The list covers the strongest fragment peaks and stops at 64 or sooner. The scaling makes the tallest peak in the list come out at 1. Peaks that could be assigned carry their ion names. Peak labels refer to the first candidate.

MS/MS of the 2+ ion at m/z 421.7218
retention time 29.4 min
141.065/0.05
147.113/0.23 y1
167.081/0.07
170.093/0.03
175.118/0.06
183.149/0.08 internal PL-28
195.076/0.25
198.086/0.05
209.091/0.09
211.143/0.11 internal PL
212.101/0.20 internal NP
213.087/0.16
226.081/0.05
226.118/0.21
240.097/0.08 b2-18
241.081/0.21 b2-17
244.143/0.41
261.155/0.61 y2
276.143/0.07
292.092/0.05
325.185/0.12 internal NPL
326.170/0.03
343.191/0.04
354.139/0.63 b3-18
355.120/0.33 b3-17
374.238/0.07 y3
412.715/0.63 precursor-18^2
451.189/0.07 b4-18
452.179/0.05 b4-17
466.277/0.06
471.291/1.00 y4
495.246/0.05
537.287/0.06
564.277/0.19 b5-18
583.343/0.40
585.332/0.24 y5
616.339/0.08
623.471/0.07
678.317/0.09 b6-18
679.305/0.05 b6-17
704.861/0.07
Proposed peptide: QENPLNK (near certain, 98%)
Precursor error: -0.4 ppm; Intensity explained: 67%; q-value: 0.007; Residues the ladder does not order: Q1-E2

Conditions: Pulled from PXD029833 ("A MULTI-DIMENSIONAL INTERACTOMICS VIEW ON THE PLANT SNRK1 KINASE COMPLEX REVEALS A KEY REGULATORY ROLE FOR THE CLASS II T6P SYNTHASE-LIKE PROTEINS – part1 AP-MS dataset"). organism=Arabidopsis thaliana. Enzyme used for proteolysis: trypsin.